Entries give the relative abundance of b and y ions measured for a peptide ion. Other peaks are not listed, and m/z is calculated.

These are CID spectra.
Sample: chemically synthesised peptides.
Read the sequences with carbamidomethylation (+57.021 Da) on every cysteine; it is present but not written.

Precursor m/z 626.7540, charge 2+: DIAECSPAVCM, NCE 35
[229.118,70] b2
[300.155,90] b3
[310.089,609] y2
[409.157,150] y3
[429.198,150] b4
[480.194,60] y4
[577.247,490] y5
[589.229,679] b5
[664.279,639] y6
[676.261,260] b6
[773.313,90] b7
[824.310,430] y7
[844.351,220] b8
[943.419,999] b9
[953.353,150] y8
[1024.390,40] y9
[1103.450,260] b10

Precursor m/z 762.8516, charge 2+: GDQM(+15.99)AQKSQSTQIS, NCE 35
[347.193,40] y3
[431.690,20] b8^2
[448.150,50] b4
[495.719,10] b9^2
[519.187,50] b5
[535.272,40] y5
[539.280,20] y10^2
[589.759,30] b11^2
[612.798,20] y11^2
[647.245,160] b6
[653.788,410] b12^2
[663.331,50] y6
[676.827,70] y12^2
[710.330,999] b13^2
[750.363,40] y7
[775.340,110] b7
[862.372,70] b8
[878.458,120] y8
[990.431,220] b9
[1006.516,50] y9
[1077.463,120] b10
[1178.511,150] b11
[1224.589,20] y11
[1306.569,30] b12

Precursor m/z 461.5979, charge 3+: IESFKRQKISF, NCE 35
[166.086,50] y1
[243.134,140] b2
[253.118,20] y2
[330.166,20] b3
[366.202,10] y3
[381.219,30] b6^2
[389.732,20] y6^2
[445.248,90] b7^2
[453.780,50] y7^2
[509.296,20] b8^2
[527.314,40] y8^2
[565.838,30] b9^2
[570.830,999] y9^2
[609.354,120] b10^2
[635.351,500] y10^2

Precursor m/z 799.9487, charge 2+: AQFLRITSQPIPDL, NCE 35
[247.129,10] y2
[344.182,649] y3
[554.318,410] y5
[571.819,30] b10^2
[616.357,30] b5
[628.362,100] b11^2
[676.888,40] b12^2
[682.377,70] y6
[700.401,20] y12^2
[729.441,60] b6
[734.401,30] b13^2
[764.430,10] y13^2
[769.409,80] y7
[830.488,100] b7
[870.457,30] y8
[917.520,90] b8
[983.541,20] y9
[1045.579,679] b9
[1139.642,20] y10
[1142.632,10] b10
[1255.716,999] b11

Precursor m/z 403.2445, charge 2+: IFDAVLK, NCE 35
[147.113,10] y1
[260.197,20] y2
[261.160,290] b2
[346.703,10] y6^2
[359.265,20] y3
[376.187,40] b3
[430.302,50] y4
[545.329,999] y5
[546.292,270] b5
[659.376,20] b6
[692.398,430] y6

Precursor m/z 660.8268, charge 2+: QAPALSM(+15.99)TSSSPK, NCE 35
[244.166,42] y2
[331.198,42] y3
[477.234,14] y9^2
[481.277,28] b5
[505.262,14] y5
[561.279,999] y11^2
[596.798,14] y12^2
[606.309,42] y6
[753.345,42] y7
[840.377,278] y8
[953.461,55] y9
[1024.498,14] y10
[1121.551,194] y11

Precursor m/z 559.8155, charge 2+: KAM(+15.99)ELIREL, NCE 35
[200.139,67] b2
[417.246,533] y3
[429.747,400] b7^2
[460.250,67] y7^2
[476.217,67] b4
[494.268,666] b8^2
[530.330,599] y4
[589.301,133] b5
[643.414,533] y5
[702.385,200] b6
[772.456,533] y6
[919.492,599] y7
[990.529,999] y8